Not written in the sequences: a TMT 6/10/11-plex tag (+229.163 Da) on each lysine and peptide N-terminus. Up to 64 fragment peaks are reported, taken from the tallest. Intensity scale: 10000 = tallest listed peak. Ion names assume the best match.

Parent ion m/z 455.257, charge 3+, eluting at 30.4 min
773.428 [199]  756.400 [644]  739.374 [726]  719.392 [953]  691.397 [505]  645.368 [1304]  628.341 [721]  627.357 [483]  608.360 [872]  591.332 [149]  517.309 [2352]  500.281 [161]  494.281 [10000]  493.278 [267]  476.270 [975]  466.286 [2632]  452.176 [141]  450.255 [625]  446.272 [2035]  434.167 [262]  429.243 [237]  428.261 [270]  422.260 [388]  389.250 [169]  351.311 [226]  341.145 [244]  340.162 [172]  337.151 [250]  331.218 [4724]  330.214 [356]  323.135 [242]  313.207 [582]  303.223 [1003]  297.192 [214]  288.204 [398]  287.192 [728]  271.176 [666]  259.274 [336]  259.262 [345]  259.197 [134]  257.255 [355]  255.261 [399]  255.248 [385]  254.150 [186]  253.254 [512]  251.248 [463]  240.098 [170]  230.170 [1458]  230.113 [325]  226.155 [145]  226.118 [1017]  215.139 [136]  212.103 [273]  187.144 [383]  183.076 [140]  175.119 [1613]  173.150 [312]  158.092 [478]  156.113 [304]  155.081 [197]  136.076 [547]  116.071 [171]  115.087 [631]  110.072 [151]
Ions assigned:
m/z 136.08: imm Y
m/z 158.09: y1-17
m/z 175.12: y1
m/z 187.14: TI-28 internal
m/z 212.10: AGT-18 internal
m/z 215.14: TI internal
m/z 226.12: PQ internal
m/z 230.11: AGT internal
m/z 230.17: cleaved tag
m/z 271.18: y2-17
m/z 288.20: y2
m/z 303.22: a1
m/z 331.22: b1
m/z 389.25: y3
m/z 428.26: y4-18
m/z 429.24: y4-17
m/z 446.27: y4
m/z 466.29: a2
m/z 476.27: b2-18
m/z 494.28: b2
m/z 500.28: y5-17
m/z 517.31: y5
m/z 591.33: b3
m/z 627.36: y6-18
m/z 628.34: y6-17
m/z 645.37: y6
m/z 691.40: a4
m/z 719.39: b4
m/z 756.40: y7-17
m/z 773.43: y7
Best hit: TYPQQAGTIR [very strong]
Molecular formula: C57[13C]4H99N16[15N]O18
Explained intensity: 76%
Precursor neutral mass: 1362.749 Da
Residues the ladder does not order: none

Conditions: Derived from Lathyrus oleraceus subsp. oleraceus. Recorded for this sample: material: seed protein isolate. Peptides were produced with trypsin as the protease. What were the spectra measured on? Q Exactive.